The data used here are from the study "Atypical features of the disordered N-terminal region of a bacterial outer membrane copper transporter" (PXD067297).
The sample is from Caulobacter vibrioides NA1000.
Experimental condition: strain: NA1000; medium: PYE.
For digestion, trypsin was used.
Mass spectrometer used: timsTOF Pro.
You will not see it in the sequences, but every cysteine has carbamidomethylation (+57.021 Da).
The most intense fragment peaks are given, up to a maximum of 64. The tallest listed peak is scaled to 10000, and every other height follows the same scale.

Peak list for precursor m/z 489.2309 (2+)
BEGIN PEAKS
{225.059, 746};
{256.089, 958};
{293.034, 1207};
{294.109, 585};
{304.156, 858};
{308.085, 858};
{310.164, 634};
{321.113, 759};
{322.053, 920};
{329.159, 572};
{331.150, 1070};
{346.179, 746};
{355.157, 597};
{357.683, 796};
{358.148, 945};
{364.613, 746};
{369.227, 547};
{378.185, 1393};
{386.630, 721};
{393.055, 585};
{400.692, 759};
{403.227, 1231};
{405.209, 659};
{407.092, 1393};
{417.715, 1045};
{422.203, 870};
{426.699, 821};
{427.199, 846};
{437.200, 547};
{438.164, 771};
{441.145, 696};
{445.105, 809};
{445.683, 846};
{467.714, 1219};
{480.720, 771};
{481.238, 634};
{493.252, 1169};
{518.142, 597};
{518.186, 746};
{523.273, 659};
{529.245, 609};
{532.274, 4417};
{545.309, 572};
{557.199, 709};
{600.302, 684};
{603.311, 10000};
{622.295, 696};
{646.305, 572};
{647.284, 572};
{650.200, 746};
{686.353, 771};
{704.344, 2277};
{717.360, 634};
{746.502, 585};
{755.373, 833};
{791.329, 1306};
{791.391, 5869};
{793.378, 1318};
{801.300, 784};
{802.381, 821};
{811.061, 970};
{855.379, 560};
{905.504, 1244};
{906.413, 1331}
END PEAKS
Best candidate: ADSTAEVER
Confidence in the match: firm
Alternatives: n/a
Formula: C38H64N12O18
Calculated mass: 976.4462 Da
Error: +1.1 ppm
Intensity explained: 39%
Bond coverage: 7 of 8
Source protein: diguanylate cyclase (dgcB, A0A0H3CAN8)
Location: 160-168
Taxon: Caulobacter vibrioides
Peak assignments:
256.089,b3-H2O
304.156,y2
403.227,y3
480.720,precursor-NH3 2+
532.274,y4
603.311,y5
686.353,y6-H2O
704.344,y6
791.391,y7
906.413,y8